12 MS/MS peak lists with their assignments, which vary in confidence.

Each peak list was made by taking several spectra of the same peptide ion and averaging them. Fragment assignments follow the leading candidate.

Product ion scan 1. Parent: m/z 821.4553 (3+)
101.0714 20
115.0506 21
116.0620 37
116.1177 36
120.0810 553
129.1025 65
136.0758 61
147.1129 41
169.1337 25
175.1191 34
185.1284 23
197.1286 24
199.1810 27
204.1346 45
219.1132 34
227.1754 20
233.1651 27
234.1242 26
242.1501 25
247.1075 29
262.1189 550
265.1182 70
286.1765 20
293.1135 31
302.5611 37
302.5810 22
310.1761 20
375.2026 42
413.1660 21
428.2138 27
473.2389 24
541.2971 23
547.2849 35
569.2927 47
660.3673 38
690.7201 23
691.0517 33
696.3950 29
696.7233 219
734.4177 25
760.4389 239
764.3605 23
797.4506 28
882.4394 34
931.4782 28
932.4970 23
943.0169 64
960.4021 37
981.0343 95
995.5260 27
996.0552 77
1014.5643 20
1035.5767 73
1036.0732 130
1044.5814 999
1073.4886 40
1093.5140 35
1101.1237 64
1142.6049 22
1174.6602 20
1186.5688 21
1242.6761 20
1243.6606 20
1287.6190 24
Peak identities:
- 147.1129: y1
- 204.1346: y2
- 797.4506: y7
- 760.4389: y13^2+
- 996.0552: y18^2+
- 1044.5814: y19^2+
- 696.7233: y19^3+
- 1101.1237: y20^2+
- 734.4177: y20^3+
- 1174.6602: y21^2+
- 115.0506: b1
- 262.1189: b2
- 375.2026: b3
- 129.1025: y1-18
- 1035.5767: y19-18^2+
- 1036.0732: y19-17^2+
- 234.1242: a2
- 169.1337: PV-28 internal
- 197.1286: PV internal
- 569.2927: PGSLVD internal
- 120.0810: immonium F
Top hit: [+43.0058]-AFLPGSLVDVRPVRDTLHLEGK
How sure: 0.90
Lower-ranked matches: n/a
Modified residues: carbamylation on the N-terminus
Backbone bonds with an ion: 8 of 21
Protein match: Small ribosomal subunit protein bS1 (rpsA, P0AG67)
Residues whose order the peaks leave open: G5-D9, V10-D15, T16-E20

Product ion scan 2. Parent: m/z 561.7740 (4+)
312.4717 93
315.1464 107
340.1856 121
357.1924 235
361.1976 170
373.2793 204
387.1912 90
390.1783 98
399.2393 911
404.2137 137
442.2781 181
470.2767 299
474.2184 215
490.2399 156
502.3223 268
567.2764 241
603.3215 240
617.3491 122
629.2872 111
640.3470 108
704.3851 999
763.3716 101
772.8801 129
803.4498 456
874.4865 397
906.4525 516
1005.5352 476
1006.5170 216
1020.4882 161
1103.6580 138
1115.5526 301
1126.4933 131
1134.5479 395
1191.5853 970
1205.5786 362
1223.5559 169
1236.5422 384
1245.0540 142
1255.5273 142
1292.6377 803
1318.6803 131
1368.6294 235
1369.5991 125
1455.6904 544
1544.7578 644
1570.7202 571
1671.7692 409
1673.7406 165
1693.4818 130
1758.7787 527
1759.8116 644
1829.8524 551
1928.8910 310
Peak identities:
- 373.2793: y3
- 502.3223: y4
- 617.3491: y5
- 704.3851: y6
- 803.4498: y7
- 874.4865: y8
- 399.2393: b3
- 470.2767: b4
- 1223.5559: b11
- 567.2764: y10-17^2+
- 640.3470: b6-18
- 442.2781: a4
- 357.1924: WVA internal
Top hit: LWVASTDYTGEM[+15.9949]AVSDEILK
How sure: 0.90
Lower-ranked matches: n/a
Modified residues: oxidation on M12
Backbone bonds with an ion: 9 of 19
Protein match: Isoleucine--tRNA ligase (ileS, P00956)
Residues whose order the peaks leave open: L1-V3, S5-E11, I18-K20

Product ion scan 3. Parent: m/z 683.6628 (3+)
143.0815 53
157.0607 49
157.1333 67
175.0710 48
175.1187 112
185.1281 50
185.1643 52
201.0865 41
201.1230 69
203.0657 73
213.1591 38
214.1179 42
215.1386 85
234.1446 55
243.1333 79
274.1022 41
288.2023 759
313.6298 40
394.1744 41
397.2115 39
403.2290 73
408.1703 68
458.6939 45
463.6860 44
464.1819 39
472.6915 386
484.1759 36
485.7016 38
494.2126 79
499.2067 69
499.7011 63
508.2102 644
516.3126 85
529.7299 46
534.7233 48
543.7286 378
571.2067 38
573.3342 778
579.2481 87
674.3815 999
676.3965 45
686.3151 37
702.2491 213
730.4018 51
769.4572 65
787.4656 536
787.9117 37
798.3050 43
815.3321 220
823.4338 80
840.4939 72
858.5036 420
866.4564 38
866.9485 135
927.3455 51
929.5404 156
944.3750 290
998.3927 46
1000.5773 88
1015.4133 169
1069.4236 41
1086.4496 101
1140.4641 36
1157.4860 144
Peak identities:
- 175.1187: y1
- 288.2023: y2
- 403.2290: y3
- 516.3126: y4
- 573.3342: y5
- 674.3815: y6
- 787.4656: y7
- 858.5036: y8
- 929.5404: y9
- 1000.5773: y10
- 787.9117: y15^2+
- 157.0607: b1
- 769.4572: y7-18
- 840.4939: y8-18
- 143.0815: AA internal
- 157.1333: AL-28 internal
- 185.1281: AL internal
- 201.0865: EA internal
- 214.1179: AAA internal
- 215.1386: LT internal
- 243.1333: LE internal
Top hit: [+42.0106]-NNM[+15.9949]GNSMLEAAALTGLDLR
How sure: 0.55
Lower-ranked matches: [+42.0106]-NNMGNSM[+15.9949]LEAAALTGLDLR 0.45
The fragments leave the site open.

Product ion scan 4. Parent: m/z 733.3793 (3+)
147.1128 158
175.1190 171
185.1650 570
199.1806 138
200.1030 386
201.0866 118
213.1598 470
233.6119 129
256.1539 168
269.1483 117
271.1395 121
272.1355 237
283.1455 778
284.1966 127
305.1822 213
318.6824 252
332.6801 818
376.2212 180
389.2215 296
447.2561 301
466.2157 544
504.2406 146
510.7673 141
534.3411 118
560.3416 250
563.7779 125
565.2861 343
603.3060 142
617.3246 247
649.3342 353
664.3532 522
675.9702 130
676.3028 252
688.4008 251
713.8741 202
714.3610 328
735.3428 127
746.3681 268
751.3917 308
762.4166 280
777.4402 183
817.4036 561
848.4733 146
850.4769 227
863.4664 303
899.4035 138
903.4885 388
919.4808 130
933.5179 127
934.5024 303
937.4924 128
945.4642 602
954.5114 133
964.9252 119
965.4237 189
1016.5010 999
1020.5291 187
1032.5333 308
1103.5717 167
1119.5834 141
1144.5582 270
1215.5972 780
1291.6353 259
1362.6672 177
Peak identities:
- 147.1128: y1
- 305.1822: y3
- 376.2212: y4
- 447.2561: y5
- 560.3416: y6
- 688.4008: y7
- 903.4885: y9
- 1032.5333: y10
- 1103.5717: y11
- 534.3411: b5
- 751.3917: b7
- 199.1806: a2
Top hit: LIAHVGC[+57.0215]VS[+57.0215]TAESQQLAASAK
How sure: 0.99
Lower-ranked matches: n/a
Modified residues: carbamidomethylation on C7 and carbamidomethylation on S9
Backbone bonds with an ion: 11 of 20
Protein match: N-acetylneuraminate lyase (nanA, P0A6L4)
Residues whose order the peaks leave open: L1-V5, G6-C7, V8-T10, S13-Q14, S19-A20

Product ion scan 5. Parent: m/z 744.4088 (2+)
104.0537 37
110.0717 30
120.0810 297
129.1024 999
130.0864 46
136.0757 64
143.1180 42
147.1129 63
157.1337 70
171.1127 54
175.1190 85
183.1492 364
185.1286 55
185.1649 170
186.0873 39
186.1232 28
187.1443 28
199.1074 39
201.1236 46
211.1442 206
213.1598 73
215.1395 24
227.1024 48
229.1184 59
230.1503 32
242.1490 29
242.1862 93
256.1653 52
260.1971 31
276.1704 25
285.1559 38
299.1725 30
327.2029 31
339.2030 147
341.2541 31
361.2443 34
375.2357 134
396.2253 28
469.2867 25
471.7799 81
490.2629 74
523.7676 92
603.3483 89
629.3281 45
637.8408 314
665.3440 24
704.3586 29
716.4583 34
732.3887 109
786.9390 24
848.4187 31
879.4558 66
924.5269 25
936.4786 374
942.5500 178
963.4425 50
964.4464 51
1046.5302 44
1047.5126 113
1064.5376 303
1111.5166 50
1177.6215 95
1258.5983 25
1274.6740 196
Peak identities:
- 175.1190: y1
- 375.2357: y3
- 490.2629: y4
- 603.3483: y5
- 732.3887: y6
- 879.4558: y7
- 936.4786: y8
- 213.1598: b2
- 1047.5126: y9-18
- 629.3281: y11-18^2+
- 185.1649: a2
- 120.0810: immonium F
Top hit: LVPLQ[+0.9840]GFELDSLR
How sure: 0.99
Lower-ranked matches: n/a
Modified residues: deamidation on Q5
Backbone bonds with an ion: 8 of 12
Protein match: Mlc titration factor A (mtfA, P76346)
Residues whose order the peaks leave open: L1-V2, P3-Q5, S11-L12

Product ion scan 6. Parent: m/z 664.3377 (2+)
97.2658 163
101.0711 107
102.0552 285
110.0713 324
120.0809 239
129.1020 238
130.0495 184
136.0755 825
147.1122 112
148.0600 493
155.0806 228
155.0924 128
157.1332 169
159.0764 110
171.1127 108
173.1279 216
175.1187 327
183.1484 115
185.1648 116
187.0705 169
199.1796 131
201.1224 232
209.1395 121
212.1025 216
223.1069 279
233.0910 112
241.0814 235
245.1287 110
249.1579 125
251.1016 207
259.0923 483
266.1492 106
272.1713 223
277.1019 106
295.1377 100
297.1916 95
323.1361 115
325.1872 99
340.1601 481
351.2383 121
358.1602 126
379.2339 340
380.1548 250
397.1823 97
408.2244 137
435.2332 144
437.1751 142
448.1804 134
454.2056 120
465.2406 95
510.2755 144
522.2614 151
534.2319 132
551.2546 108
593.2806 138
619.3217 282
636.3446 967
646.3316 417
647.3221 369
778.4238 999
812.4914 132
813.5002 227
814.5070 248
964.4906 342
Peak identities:
- 175.1187: y1
- 272.1713: y2
- 435.2332: y3
- 964.4906: y8
- 251.1016: b2
- 233.0910: b2-18
- 223.1069: a2
- 101.0711: immonium Q
- 120.0809: immonium F
- 136.0755: immonium Y
Top hit: YSIGQPF[+0.9840]VYPR
How sure: 0.99
Lower-ranked matches: n/a
Modified residues: deamidation on F7
Backbone bonds with an ion: 5 of 10
Protein match: Citrate synthase (gltA, P0ABH7)
Residues whose order the peaks leave open: Y1-S2, G4-V8

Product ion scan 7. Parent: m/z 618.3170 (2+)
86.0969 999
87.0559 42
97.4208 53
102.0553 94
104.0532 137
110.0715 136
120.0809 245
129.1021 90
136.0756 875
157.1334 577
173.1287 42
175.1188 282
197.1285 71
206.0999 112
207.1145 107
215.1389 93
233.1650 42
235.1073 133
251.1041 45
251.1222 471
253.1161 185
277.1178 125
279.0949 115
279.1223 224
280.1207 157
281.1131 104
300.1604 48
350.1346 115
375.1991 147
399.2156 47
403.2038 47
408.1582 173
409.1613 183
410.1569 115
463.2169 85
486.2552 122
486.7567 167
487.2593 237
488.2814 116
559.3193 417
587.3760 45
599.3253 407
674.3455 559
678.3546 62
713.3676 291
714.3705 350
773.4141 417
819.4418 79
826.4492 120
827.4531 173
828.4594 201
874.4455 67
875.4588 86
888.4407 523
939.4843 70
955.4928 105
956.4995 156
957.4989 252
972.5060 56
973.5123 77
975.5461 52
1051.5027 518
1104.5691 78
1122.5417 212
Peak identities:
- 175.1188: y1
- 375.1991: y3
- 488.2814: y4
- 559.3193: y5
- 674.3455: y6
- 773.4141: y7
- 888.4407: y8
- 1051.5027: y9
- 1122.5417: y10
- 463.2169: b4
- 157.1334: a2
- 207.1145: AY-28 internal
- 235.1073: AY internal
- 251.1041: YD-28 internal
- 279.0949: YD internal
- 300.1604: DAI internal
- 350.1346: AYD internal
- 86.0969: immonium L/I
- 102.0553: immonium E
- 136.0756: immonium Y
Top hit: LAYDVDAIAER
How sure: 0.99
Lower-ranked matches: n/a
Modified residues: none
Backbone bonds with an ion: 9 of 10
Protein match: Sulfate-binding protein (sbp, P0AG78)
Residues whose order the peaks leave open: A9-E10

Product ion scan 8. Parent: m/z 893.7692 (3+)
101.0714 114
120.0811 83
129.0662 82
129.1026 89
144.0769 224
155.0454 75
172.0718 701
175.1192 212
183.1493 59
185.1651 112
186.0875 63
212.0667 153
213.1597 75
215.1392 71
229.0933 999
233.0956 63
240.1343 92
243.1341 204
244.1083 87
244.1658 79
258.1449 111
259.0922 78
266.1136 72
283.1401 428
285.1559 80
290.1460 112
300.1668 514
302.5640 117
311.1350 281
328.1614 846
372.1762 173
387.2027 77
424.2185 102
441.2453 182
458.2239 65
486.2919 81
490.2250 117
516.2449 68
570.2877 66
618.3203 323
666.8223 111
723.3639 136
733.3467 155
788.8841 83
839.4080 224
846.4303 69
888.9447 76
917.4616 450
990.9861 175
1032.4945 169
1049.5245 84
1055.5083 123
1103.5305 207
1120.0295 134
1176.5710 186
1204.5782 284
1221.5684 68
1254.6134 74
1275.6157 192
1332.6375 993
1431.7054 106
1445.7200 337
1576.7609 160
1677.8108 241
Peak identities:
- 175.1192: y1
- 290.1460: y2
- 490.2250: y4
- 618.3203: y5
- 733.3467: y6
- 917.4616: y8
- 1032.4945: y9
- 1204.5782: y11
- 1275.6157: y12
- 1332.6375: y13
- 666.8223: y13^2+
- 1445.7200: y14
- 723.3639: y14^2+
- 788.8841: y15^2+
- 1677.8108: y16
- 839.4080: y16^2+
- 888.9447: y17^2+
- 990.9861: y19^2+
- 1055.5083: y20^2+
- 1120.0295: y21^2+
- 1176.5710: y22^2+
- 1254.6134: y24^2+
- 172.0718: b1
- 229.0933: b2
- 328.1614: b3
- 441.2453: b4
- 570.2877: b5
- 1103.5305: b10
- 1576.7609: b15
- 212.0667: b2-17
- 311.1350: b3-17
- 424.2185: b4-17
- 144.0769: a1
- 300.1668: a3
- 129.0662: GA internal
- 185.1651: VL-28 internal
- 213.1597: VL internal
- 215.1392: LE-28 internal
- 233.0956: TM internal
- 240.1343: GVT-18 internal
- 243.1341: LE internal
- 258.1449: GVT internal
- 259.0922: EE internal
- 372.1762: LEE internal
- 101.0714: immonium Q
- 120.0811: immonium F
Top hit: [+43.0058]-QGVLEEFGVTMIGATADAIDKAEDR
How sure: 0.99
Lower-ranked matches: n/a
Modified residues: carbamylation on the N-terminus
Backbone bonds with an ion: 21 of 24
Protein match: Carbamoyl phosphate synthase large chain (carB, P00968)
Residues whose order the peaks leave open: F7-G8, A18-I19, A22-E23

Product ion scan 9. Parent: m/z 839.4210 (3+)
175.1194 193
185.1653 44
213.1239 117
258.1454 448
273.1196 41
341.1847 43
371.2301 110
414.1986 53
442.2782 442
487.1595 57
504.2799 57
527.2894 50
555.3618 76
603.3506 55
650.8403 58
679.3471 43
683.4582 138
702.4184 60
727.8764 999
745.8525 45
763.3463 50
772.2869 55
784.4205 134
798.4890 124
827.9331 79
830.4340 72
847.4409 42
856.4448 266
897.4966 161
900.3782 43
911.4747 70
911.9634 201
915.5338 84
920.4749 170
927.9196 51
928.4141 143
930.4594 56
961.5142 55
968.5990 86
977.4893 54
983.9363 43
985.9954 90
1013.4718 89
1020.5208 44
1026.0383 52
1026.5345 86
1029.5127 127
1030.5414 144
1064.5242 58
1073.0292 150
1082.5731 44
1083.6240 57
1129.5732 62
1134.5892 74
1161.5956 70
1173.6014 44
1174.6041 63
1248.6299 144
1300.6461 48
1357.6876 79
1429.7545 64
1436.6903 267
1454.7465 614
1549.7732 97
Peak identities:
- 175.1194: y1
- 442.2782: y4
- 555.3618: y5
- 683.4582: y6
- 798.4890: y7
- 968.5990: y9
- 1083.6240: y10
- 258.1454: b3
- 371.2301: b4
- 911.9634: y18-18^2+
- 977.4893: y19-18^2+
- 1064.5242: y21-18^2+
- 527.2894: b6-18
- 273.1196: QGS internal
Top hit: SAVLSSMQGSLPGGC[+58.0055]DAVDKIPVAR
How sure: 0.90
Lower-ranked matches: n/a
Modified residues: carboxymethylation on C15
Backbone bonds with an ion: 9 of 24
Protein match: Biotin sulfoxide reductase (bisC, P20099)
Residues whose order the peaks leave open: S1-V3, S5-C15, A17-V18, P22-A24

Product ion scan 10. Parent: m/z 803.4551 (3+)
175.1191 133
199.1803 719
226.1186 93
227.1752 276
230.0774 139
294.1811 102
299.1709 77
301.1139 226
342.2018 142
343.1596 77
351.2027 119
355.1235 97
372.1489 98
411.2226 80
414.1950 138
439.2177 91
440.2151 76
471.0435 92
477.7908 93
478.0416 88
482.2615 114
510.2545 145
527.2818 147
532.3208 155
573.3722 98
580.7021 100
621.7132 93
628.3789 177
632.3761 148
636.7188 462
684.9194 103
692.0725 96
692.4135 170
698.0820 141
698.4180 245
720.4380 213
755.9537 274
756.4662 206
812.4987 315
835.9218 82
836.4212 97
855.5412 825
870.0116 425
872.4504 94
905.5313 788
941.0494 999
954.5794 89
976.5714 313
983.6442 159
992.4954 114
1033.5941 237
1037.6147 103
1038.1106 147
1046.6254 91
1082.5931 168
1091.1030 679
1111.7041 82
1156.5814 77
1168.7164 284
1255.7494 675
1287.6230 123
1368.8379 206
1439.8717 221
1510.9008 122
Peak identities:
- 175.1191: y1
- 227.1752: b2
- 342.2018: b3
- 527.2818: b5
- 628.3789: y5-18
- 1082.5931: y21-18^2+
- 439.2177: b4-17
- 510.2545: b5-17
- 199.1803: a2
Top hit: LLDNAAADLAAISGQKPLITK[+58.0055]AR
How sure: 0.60
Lower-ranked matches: n/a

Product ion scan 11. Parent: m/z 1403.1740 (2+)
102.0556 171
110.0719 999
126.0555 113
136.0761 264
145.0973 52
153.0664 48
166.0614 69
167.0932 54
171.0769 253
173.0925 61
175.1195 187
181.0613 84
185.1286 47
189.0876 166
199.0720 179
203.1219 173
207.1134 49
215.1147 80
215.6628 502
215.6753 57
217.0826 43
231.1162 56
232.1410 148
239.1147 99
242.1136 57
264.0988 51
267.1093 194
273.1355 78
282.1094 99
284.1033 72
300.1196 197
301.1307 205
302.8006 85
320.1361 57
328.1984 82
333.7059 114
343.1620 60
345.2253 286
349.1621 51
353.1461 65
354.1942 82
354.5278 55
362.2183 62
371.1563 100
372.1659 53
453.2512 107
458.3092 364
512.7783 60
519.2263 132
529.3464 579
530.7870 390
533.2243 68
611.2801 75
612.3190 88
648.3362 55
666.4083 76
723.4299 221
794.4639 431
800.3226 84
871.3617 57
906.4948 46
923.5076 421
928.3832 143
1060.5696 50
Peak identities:
- 175.1195: y1
- 232.1410: y2
- 345.2253: y3
- 458.3092: y4
- 529.3464: y5
- 666.4083: y6
- 723.4299: y7
- 794.4639: y8
- 923.5076: y9
- 1060.5696: y10
- 215.1147: y2-17
- 328.1984: y3-17
- 145.0973: TA-28 internal
- 171.0769: ST-18 internal
- 173.0925: TA internal
- 185.1286: AI internal
- 189.0876: ST internal
- 199.0720: ES-18 internal
- 217.0826: ES internal
- 239.1147: HE-28 internal
- 267.1093: HE internal
- 273.1355: YH-28 internal
- 301.1307: YH internal
- 372.1659: AYH internal
- 102.0556: immonium E
- 110.0719: immonium H
- 136.0761: immonium Y
Top hit: RSM[+15.9949]VM[+15.9949]TEAQKESTAYHEAGHAIIGR
How sure: 0.90
Lower-ranked matches: n/a
Modified residues: oxidation on M3 and oxidation on M5
Backbone bonds with an ion: 10 of 24
Protein match: ATP-dependent zinc metalloprotease FtsH (ftsH, P0AAI3)
Residues whose order the peaks leave open: R1-Y15

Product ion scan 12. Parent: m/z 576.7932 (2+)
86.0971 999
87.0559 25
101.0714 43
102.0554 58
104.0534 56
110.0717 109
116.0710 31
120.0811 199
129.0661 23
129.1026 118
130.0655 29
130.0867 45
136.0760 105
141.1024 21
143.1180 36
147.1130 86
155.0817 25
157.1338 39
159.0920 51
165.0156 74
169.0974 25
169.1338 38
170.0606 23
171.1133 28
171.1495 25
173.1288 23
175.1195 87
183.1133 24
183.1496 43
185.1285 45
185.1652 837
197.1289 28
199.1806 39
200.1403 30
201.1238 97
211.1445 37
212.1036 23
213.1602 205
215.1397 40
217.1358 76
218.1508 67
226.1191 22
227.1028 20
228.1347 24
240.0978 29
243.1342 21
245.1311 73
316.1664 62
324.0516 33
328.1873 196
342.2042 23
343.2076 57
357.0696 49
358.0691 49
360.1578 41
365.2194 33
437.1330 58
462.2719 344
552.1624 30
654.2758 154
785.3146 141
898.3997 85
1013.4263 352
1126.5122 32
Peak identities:
- 147.1130: y1
- 218.1508: y2
- 365.2194: y3
- 462.2719: y4
- 213.1602: b2
- 328.1873: b3
- 129.1026: y1-18
- 130.0867: y1-17
- 200.1403: y2-18
- 201.1238: y2-17
- 185.1652: a2
- 217.1358: PF-28 internal
- 245.1311: PF internal
- 316.1664: PFA internal
- 342.2042: IDL internal
- 86.0971: immonium L/I
- 104.0534: immonium M
- 120.0811: immonium F
Top hit: VIDLM[+15.9949]CPFAK
How sure: 0.99
Lower-ranked matches: n/a
Modified residues: oxidation on M5
Backbone bonds with an ion: 6 of 9
Protein match: ATP synthase subunit beta (atpD, P0ABB4)
Residues whose order the peaks leave open: V1-I2, L4-C6

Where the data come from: Origin (species): Escherichia coli. Ions fragmented via HCD.